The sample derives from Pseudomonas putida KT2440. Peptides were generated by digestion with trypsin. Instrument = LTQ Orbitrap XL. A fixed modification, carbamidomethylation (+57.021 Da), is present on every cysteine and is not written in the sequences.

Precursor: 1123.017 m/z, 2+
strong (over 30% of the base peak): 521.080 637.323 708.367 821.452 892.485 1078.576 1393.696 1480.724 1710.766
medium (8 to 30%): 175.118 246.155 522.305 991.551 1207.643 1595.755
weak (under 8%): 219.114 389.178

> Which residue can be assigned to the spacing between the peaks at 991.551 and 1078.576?
Peak-to-peak difference 87.025; matches serine (S), residue mass 87.032.

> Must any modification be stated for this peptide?
Yes, the peptide bears deamidation on Q11.

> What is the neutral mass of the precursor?
2244.019 Da, i.e. (m/z − 1.00728) × 2.

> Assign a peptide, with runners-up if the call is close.
FASTQDDSGEQ(deam)SVALADYLAR (prob. 0.99)

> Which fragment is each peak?
| m/z | ion |
|---|---|
| 175.118 | y1 +R |
| 246.155 | y2 +A |
| 522.305 | y4 +YL |
| 637.323 | y5 +D |
| 708.367 | y6 +A |
| 821.452 | y7 +L |
| 892.485 | y8 +A |
| 991.551 | y9 +V |
| 1078.576 | y10 +S |
| 1207.643 | y11 +Q(deam) |
| 1393.696 | y13 +GE |
| 1480.724 | y14 +S |
| 1595.755 | y15 +D |
| 1710.766 | y16 +D |
| 219.114 | b2 +FA |
| 389.178 | b4-H2O |